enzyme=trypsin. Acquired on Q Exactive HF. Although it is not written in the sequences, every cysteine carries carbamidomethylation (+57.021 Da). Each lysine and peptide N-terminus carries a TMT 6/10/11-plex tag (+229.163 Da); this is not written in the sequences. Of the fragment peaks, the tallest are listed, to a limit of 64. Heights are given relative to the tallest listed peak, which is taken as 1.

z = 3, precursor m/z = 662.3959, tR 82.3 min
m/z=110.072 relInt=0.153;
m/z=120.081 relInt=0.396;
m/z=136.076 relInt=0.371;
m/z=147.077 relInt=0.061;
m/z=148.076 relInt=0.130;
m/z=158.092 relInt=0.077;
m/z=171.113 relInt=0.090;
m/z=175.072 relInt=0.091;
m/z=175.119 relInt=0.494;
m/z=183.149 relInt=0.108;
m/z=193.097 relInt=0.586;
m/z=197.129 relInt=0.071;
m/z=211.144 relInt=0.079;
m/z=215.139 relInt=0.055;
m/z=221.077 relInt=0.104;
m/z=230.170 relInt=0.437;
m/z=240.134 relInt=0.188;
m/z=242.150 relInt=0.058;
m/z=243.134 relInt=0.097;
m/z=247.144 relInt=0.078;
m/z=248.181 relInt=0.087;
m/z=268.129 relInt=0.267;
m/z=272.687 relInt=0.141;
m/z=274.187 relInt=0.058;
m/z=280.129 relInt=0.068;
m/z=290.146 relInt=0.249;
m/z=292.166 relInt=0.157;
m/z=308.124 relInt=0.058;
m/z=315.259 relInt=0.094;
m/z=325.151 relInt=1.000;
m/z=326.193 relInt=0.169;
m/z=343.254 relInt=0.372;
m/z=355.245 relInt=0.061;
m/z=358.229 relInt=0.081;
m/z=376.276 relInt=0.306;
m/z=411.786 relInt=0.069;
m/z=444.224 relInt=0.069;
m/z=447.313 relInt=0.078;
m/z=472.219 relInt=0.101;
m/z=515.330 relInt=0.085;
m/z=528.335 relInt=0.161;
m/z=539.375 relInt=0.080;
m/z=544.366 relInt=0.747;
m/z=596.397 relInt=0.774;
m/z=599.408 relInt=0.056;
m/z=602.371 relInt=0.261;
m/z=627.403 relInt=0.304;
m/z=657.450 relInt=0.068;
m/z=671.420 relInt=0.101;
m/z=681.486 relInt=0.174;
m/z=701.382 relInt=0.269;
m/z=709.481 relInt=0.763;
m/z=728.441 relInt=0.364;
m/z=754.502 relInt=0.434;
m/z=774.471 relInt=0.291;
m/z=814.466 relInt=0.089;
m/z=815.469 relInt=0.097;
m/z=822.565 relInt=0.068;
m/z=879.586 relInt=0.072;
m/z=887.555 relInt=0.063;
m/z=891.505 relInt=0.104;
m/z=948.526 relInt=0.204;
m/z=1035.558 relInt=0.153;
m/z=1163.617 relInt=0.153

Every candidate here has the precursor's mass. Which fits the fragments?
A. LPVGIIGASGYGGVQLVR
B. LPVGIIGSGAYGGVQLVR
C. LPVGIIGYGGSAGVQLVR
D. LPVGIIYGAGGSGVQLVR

Result: A, LPVGIIGASGYGGVQLVR. Number of matched b and y ions: 15 for A, 13 for B, 11 for C and 11 for D.

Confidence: very high, 99%
Peak labels:
y_1 +R: 175.119
y_2 +V: 274.187
y_4 +QL: 515.330
y_6 +GV: 671.420
y_7 +G: 728.441
y_8 +Y: 891.505
y_9 +G: 948.526
y_10 +S: 1035.558
y_12 +GA: 1163.617
b_1 +L: 343.254
b_3 +PV: 539.375
b_4 +G: 596.397
b_5 +I: 709.481
b_6 +I: 822.565
b_7 +G: 879.586
y_1-17: 158.092
a_1: 315.259
a_5: 681.486
IGA internal: 242.150
SGY internal: 308.124
immonium Y: 136.076
tag ion: 230.170